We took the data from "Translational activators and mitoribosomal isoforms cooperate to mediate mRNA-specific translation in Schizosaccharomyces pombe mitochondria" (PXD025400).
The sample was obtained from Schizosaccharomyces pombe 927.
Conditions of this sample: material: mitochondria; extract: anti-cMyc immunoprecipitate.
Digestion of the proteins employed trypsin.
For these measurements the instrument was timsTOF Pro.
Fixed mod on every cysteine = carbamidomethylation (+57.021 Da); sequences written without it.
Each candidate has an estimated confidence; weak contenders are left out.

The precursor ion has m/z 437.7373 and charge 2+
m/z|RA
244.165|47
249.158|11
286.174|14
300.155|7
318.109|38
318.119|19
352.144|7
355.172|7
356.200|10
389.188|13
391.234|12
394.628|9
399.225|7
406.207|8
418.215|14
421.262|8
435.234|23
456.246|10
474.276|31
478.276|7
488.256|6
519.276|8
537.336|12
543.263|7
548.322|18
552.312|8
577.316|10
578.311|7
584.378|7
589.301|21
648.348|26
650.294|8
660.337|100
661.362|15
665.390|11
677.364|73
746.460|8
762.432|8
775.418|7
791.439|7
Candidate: TLADMVPK (confidence 99%)
Modifications: none; Precursor error: -3.4 ppm; Intensity explained: 39%; Backbone bonds with an ion: 4 of 7; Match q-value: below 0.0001; Residues whose order the peaks leave open: T1-L2, M5-V6, P7-K8
Labelled peaks:
| m/z | ion |
|---|---|
| 244.165 | y2+ |
| 286.174 | b3+ |
| 300.155 | int. LAD |
| 318.109 | int. ADM |
| 474.276 | y4+ |
| 589.301 | y5+ |
| 660.337 | y6+ |